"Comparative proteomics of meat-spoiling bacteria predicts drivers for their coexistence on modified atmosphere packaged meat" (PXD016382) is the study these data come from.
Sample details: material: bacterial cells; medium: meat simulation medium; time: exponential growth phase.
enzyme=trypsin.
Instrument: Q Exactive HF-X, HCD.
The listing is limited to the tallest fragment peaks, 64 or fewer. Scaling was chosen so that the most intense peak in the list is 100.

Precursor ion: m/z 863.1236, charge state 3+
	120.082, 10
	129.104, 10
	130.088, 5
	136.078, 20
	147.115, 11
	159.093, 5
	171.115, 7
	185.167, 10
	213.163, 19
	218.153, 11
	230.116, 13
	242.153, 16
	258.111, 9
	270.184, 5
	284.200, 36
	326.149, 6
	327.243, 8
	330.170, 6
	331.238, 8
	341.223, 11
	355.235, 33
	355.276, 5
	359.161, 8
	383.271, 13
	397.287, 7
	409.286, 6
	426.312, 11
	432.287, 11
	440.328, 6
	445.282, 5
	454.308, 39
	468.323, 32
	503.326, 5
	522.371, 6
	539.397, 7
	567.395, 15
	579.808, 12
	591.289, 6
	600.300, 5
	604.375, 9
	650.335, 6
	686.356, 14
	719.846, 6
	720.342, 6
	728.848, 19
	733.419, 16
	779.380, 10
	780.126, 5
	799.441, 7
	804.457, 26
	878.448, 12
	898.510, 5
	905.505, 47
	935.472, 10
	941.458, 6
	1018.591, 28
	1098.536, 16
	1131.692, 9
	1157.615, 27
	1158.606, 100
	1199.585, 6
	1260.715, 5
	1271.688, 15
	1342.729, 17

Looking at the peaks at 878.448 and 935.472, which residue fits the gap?
The step is 57.024; glycine (G) has residue mass 57.021 and matches it.

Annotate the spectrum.
905.505 y9, 1018.591 y10, 804.457 y8, 136.078 imm. Y, 728.848 b13^2, 1098.536 b10, 733.419 y7, 878.448 b8, 432.287 y4, 218.153 y2, 147.115 y1, 779.380 b7, 129.104 y1-H2O, 935.472 b9, 604.375 y6, 359.161 internal-TQE, 331.238 y3, 1199.585 b11, 326.149 b3, 720.342 b13-NH3^2, 650.335 b6, 719.846 b13-H2O^2, 591.289 b11-H2O^2, 600.300 b11^2, 1260.715 y12, 503.326 y5, 130.088 y1-NH3

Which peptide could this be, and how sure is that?
STHPNIEVGYTQELLTAETATLAK
Confidence in the match: 99%
Alternative assignments: nothing close
Probable co-eluting peptide: LVAVALPQGDMALNIAK, charge 2, m/z 862.50; its peaks: 213.163 b2, 284.200 b3, 383.271 b4, 445.282 y4, 454.308 b5, 567.395 b6, 1157.615 y11